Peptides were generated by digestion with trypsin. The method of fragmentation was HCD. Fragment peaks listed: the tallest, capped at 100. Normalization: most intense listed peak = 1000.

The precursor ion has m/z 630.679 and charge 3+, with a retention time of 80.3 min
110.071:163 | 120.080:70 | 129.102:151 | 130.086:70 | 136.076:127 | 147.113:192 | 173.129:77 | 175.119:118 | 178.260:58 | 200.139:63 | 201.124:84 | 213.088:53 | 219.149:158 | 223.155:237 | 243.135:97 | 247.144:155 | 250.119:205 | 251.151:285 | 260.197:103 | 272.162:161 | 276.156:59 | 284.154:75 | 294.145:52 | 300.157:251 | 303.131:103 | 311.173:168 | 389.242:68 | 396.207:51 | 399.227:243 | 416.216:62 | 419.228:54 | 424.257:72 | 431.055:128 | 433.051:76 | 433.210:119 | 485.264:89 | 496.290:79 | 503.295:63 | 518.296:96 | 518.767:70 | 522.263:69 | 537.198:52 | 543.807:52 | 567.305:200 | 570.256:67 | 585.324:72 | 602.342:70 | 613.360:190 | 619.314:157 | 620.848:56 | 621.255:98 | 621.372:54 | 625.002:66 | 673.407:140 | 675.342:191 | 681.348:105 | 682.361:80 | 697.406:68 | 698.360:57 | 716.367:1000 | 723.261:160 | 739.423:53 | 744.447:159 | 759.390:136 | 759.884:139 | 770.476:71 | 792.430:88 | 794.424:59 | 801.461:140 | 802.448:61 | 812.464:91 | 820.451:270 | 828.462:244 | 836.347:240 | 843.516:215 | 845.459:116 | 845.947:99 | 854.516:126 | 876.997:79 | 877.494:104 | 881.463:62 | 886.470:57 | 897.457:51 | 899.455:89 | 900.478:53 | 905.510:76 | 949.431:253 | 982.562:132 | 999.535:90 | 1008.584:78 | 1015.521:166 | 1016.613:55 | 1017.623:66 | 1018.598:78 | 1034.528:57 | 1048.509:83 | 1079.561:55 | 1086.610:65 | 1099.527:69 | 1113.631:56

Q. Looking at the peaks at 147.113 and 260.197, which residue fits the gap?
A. Measured gap 113.084 versus residue mass 113.084: a match to leucine or isoleucine (L/I).

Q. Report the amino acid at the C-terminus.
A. Residue: lysine (K).

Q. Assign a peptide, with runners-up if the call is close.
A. HLYLGSLDHAQNPALLK (confidence 0.99)

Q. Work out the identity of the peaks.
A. 147.113 is y1 | 260.197 is y2 | 854.516 is y8 | 496.290 is y9^2 | 682.361 is y13^2 | 820.451 is y15^2 | 876.997 is y16^2 | 251.151 is b2 | 899.455 is b8 | 518.767 is b9^2 | 675.342 is b12^2 | 759.390 is b14^2 | 129.102 is y1-18 | 130.086 is y1-17 | 396.207 is b3-18 | 881.463 is b8-18 | 223.155 is a2 | 625.002 is parent-17^3 | 110.071 is imm(H) | 136.076 is imm(Y) | 877.494 is y16^2 isotope

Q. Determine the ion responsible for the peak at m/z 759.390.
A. m/z 759.390 represents b14^2, namely the first 14 residues (HLYLGSLDHAQNPA), charge 2+.

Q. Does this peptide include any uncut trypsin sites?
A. It has none.